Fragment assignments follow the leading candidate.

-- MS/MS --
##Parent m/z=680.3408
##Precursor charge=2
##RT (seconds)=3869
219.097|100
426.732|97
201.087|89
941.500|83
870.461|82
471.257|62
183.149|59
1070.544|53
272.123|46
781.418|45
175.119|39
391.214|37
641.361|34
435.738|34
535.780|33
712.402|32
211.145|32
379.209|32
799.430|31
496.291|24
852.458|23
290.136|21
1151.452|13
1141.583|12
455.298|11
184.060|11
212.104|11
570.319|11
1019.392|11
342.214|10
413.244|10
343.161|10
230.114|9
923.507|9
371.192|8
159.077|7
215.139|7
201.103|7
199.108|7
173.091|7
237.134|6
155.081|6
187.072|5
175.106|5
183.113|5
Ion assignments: 219.097 = y2 | 290.136 = y3 | 342.214 = b4 | 455.298 = b5 | 570.319 = b6 | 641.361 = b7 | 712.402 = b8 | 799.430 = b9 | 870.461 = b10 | 435.738 = b10^2 | 941.500 = b11 | 471.257 = b11^2 | 1070.544 = b12 | 535.780 = b12^2 | 1141.583 = b13 | 201.087 = y2-H2O | 272.123 = y3-H2O | 183.113 = b2-NH3 | 781.418 = b9-H2O | 391.214 = b9-H2O^2 | 852.458 = b10-H2O | 426.732 = b10-H2O^2 | 923.507 = b11-H2O | 159.077 = int. AS | 187.072 = int. DA | 212.104 = int. AAS-H2O | 230.114 = int. AAS | 343.161 = int. AAEA | 371.192 = int. AALD
Candidates: {"KAAALDAASAAEAAE": 0.99}
Calculated monoisotopic mass: 1358.6678 Da | Intensity explained: 79% | Taxon: Ruegeria pomeroyi

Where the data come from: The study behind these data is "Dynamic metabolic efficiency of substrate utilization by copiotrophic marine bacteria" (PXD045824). Species listed for the study: Alteromonas macleodii and Ruegeria pomeroyi DSS-3. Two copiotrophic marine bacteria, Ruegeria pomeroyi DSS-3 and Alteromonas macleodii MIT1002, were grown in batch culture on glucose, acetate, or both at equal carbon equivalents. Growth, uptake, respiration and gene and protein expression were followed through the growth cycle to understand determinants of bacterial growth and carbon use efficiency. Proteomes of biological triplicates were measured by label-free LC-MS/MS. Recorded for this sample: strain: DSS-3; material: cells; medium: acetate. Proteolytic enzyme: trypsin. Spectrometer: Orbitrap Fusion.